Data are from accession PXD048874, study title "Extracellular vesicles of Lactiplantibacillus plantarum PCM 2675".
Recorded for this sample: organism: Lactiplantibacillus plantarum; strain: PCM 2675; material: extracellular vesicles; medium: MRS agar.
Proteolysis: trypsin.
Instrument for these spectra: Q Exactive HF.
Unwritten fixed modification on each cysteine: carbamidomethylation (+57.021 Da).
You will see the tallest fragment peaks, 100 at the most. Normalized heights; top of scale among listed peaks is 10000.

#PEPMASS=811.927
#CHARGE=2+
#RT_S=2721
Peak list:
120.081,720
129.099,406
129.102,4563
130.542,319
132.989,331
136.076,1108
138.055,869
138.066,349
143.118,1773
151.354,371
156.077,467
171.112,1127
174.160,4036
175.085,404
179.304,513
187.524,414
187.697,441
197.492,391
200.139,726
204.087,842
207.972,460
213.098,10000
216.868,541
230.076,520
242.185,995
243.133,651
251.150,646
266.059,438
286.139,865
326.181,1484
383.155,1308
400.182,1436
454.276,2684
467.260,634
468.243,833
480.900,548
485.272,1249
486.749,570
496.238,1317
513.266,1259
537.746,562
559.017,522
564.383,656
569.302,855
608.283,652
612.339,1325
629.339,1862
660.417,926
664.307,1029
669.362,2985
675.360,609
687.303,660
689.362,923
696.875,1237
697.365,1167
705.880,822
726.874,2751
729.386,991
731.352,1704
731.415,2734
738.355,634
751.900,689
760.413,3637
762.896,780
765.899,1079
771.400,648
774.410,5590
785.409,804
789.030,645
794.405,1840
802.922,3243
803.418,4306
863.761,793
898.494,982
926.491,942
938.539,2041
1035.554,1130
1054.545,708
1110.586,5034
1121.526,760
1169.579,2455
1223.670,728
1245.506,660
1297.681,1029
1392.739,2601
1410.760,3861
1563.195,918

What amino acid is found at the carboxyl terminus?
G, that is, glycine.

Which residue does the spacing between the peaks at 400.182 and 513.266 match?
gap=113.084; residue=leucine or isoleucine (L/I); residue mass=113.084

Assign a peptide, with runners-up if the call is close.
GIDNLGDKLQDKLHG - firm, 99%

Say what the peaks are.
{"213.098": "y2+", "326.181": "y3+", "454.276": "y4+", "569.302": "y5+", "697.365": "y6+", "938.539": "y8+", "1110.586": "y10+", "1223.670": "y11+", "612.339": "y11++", "669.362": "y12++", "726.874": "y13++", "171.112": "b2+", "286.139": "b3+", "400.182": "b4+", "513.266": "b5+", "926.491": "b9+", "1054.545": "b10+", "1169.579": "b11+", "1297.681": "b12+", "1410.760": "b13+", "705.880": "b13++", "774.410": "b14++", "1035.554": "y9-H2O+", "383.155": "b4-NH3+", "496.238": "b5-NH3+", "1392.739": "b13-H2O+", "696.875": "b13-H2O++", "765.899": "b14-NH3++", "143.118": "a2+", "485.272": "a5+", "898.494": "a9+", "802.922": "precursor-H2O++", "803.418": "precursor-NH3++", "230.076": "internal-DN", "242.185": "internal-KL", "251.150": "internal-LH"}

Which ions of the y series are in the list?
y2, y3, y4, y5, y6, y8, y10, y11, y12 and y13.

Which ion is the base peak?
The ion y2+ gives the peak at m/z 213.098; it corresponds to the last 2 residues (HG), charge 1+.

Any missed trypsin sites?
The number of missed sites is 2: after K8 and K12.

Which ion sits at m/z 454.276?
The signal at m/z 454.276 is annotated y4+: the last 4 residues (KLHG), charge 1+.